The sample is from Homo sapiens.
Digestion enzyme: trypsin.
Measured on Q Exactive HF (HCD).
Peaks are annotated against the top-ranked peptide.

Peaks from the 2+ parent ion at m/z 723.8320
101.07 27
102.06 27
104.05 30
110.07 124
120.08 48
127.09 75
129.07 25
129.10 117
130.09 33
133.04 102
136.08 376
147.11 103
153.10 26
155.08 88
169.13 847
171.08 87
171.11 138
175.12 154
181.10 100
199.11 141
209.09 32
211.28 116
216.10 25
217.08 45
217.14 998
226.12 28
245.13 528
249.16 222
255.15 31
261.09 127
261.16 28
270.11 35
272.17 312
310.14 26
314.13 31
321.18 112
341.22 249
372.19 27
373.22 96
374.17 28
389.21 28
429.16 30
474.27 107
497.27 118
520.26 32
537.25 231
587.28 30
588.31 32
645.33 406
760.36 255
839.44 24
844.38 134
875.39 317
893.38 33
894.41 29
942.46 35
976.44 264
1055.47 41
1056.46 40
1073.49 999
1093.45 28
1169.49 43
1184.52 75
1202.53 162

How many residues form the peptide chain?
13 residues long.

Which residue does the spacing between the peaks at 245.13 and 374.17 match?
The residue matching the gap of 129.04 is glutamate (E), residue mass 129.04.

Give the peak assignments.
175.12 y1 +R; 272.17 y2 +P; 373.22 y3 +T; 474.27 y4 +T; 588.31 y5 +N; 645.33 y6 +G; 760.36 y7 +D; 875.39 y8 +D; 976.44 y9 +T; 1073.49 y10 +P; 537.25 y10(2+); 1202.53 y11 +E; 245.13 b2 +LM; 374.17 b3 +E; 255.15 y2-17; 1055.47 y10-18; 1056.46 y10-17; 1184.52 y11-18; 217.14 a2; 171.11 PT-28 internal; 181.10 PT-18 internal; 199.11 PT internal; 216.10 NT internal; 217.08 TD internal; 261.09 ME internal; 314.13 PTD internal; 429.16 PTDD internal; 102.06 E immonium; 104.05 M immonium

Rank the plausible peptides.
LMEPTDDGNTTPR
ID confidence: 0.99

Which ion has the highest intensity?
It is y10 at m/z 1073.49: the last 10 residues (PTDDGNTTPR), charge 1+.

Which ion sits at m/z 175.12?
Ion: y1. m/z: 175.12. Corresponds to the last residue (R), charge 1+.

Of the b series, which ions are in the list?
b2 and b3.